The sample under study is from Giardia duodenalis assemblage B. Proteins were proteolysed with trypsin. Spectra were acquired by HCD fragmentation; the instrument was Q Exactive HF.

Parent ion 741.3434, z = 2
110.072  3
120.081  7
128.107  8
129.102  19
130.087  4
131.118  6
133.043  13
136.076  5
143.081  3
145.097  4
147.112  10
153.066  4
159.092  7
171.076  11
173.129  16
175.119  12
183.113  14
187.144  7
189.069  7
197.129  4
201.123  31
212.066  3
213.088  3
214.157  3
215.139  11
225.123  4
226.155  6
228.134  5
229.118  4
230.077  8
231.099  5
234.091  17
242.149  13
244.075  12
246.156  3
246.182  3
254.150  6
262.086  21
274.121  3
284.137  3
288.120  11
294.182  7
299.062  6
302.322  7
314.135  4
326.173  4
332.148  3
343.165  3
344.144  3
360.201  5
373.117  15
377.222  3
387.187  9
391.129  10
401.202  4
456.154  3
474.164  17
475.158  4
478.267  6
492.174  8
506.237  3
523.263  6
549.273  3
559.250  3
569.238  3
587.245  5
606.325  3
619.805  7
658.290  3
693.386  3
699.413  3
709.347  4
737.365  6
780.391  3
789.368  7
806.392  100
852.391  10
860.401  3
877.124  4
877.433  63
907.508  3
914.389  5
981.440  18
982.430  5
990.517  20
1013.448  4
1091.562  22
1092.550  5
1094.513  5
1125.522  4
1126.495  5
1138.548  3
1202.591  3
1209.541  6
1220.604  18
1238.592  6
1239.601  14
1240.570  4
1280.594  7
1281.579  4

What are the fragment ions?
y1: 175.119
y2: 246.156
y3: 360.201
y4: 523.263
y5: 709.347
y6: 806.392
y7: 877.433
y8: 990.517
y9: 1091.562
y10: 1220.604
b2: 262.086
b3: 391.129
b4: 492.174
y4-NH3: 506.237
y6-NH3: 789.368
y7-NH3: 860.401
y10-H2O: 1202.591
b2-H2O: 244.075
b3-H2O: 373.117
b4-H2O: 474.164
b5-H2O: 587.245
b6-H2O: 658.290
a1: 133.043
a2: 234.091
TL-CO internal: 187.144
TL-H2O internal: 197.129
TE-H2O internal: 213.088
TL internal: 215.139
TE internal: 231.099
PW internal: 284.137
TET-H2O internal: 314.135
TET internal: 332.148
Y immonium: 136.076
W immonium: 159.092

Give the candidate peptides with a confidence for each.
C[+57.0215]TETLAPWYNAR, 99%

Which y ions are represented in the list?
y1, y2, y3, y4, y5, y6, y7, y8, y9 and y10.

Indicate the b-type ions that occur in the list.
b2, b3 and b4.

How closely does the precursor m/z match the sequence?
Since the calculated m/z is 741.3457, the error works out to -3.1 ppm.

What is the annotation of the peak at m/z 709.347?
Identity of m/z 709.347: y5 - the last 5 residues (WYNAR), charge 1+.